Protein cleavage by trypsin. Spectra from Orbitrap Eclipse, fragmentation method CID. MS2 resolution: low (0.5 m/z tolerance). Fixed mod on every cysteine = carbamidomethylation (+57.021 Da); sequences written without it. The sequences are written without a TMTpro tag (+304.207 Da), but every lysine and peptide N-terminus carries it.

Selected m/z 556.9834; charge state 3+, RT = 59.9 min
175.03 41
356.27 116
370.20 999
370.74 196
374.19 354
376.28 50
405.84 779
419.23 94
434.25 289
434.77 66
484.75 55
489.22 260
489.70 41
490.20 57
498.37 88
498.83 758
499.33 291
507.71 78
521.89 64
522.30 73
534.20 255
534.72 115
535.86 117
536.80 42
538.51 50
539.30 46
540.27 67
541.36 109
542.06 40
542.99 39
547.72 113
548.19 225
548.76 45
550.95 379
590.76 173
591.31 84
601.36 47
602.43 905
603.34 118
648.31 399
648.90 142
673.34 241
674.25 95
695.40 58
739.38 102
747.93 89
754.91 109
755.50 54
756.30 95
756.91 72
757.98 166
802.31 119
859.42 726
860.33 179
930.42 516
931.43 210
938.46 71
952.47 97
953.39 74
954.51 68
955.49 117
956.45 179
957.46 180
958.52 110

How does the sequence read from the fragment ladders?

Precursor (3+) at m/z 556.9834: neutral mass 1667.928 Da.

y ladder, read from the C-terminal end, beginning with water plus a proton (19.018):
y1 175.03: +156.01 = R
y3 374.19: +199.16 = possibly A + Q (order not shown)
y4 489.22: +115.03 = D
y6 673.34: +184.12 = possibly A + L/I, or P + S (order not shown)
y7 802.31: +128.97 = E
y8 859.42: +57.11 = G
y9 930.42: +71.00 = A
Taking the last y ion from MH+ leaves 738.52 = an unassigned stretch

b series, read from the N-terminus, starting from a proton (1.007):
b1 376.28: +375.27 = A with the terminal +304.21
b3 602.43: +226.15 = possibly E + P, or L/I + L/I (order not shown)

The complement of y 930.42 lies 137.09 from b 602.43: H

Result: A[226.15 Da]HAGE[184.12 Da]D[199.16 Da]R, incomplete where a mass is shown.

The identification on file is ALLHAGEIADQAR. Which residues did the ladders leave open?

LL accounts for the 226.15 gap (calc. 226.168).
IA accounts for the 184.12 gap (calc. 184.121).
QA accounts for the 199.16 gap (calc. 199.096).
Its calculated mass is 1667.928 Da, and the precursor gives 1667.928.

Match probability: 0.99
Assignments:
| m/z | ion |
|---|---|
| 175.03 | y1+ |
| 374.19 | y3+ |
| 489.22 | y4+ |
| 673.34 | y6+ |
| 802.31 | y7+ |
| 859.42 | y8+ |
| 930.42 | y9+ |
| 534.20 | y10++ |
| 376.28 | b1+ |
| 602.43 | b3+ |
| 370.20 | b4++ |
| 405.84 | b5++ |
| 434.25 | b6++ |
| 498.83 | b7++ |
| 648.31 | b10++ |
| 747.93 | b12++ |
| 590.76 | y11++ or b9++ |
| 550.95 | precursor-H2O+++ |
| 603.34 | b3+ isotope |
| 674.25 | y6+ isotope |
| 860.33 | y8+ isotope |
| 931.43 | y9+ isotope |